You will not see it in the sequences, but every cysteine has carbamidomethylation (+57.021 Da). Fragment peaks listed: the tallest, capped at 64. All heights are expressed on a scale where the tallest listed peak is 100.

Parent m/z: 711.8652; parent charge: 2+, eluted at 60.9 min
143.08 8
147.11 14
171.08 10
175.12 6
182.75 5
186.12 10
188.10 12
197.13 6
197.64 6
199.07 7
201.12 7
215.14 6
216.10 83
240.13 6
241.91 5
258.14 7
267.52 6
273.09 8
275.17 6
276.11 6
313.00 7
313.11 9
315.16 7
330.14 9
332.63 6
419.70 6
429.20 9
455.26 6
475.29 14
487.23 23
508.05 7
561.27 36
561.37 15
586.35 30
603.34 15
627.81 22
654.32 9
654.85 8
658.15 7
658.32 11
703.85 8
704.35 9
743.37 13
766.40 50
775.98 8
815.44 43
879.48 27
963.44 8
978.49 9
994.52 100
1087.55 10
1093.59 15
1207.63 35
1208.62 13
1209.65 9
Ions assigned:
147.11 → y1
275.17 → y2
475.29 → y4
603.34 → y5
766.40 → y6
879.48 → y7
994.52 → y8
1093.59 → y9
1207.63 → y10
654.85 → y11(2+)
216.10 → b2
330.14 → b3
429.20 → b4
258.14 → y2-NH3
199.07 → b2-NH3
313.11 → b3-NH3
188.10 → a2
201.12 → int. SL
Candidates:
- NTNVDLYQSLQK (99%)
Modified residues: none
Theoretical neutral mass: 1421.7151 Da
Precursor error: +0.6 ppm
Intensity explained: 51%
Species: Homo sapiens
Observed mass: 1421.716 Da

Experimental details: The sample comes from Homo sapiens. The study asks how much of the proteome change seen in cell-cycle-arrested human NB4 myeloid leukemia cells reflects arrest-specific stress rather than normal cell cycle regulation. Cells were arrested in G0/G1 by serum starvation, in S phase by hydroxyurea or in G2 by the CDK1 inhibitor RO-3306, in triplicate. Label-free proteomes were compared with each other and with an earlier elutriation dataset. Sample details: strain: NB4; material: cells; medium: RPMI-1640; method: label-free nanoLC-MS/MS, Q Exactive, Top10 HCD. Peptide fragmentation: HCD.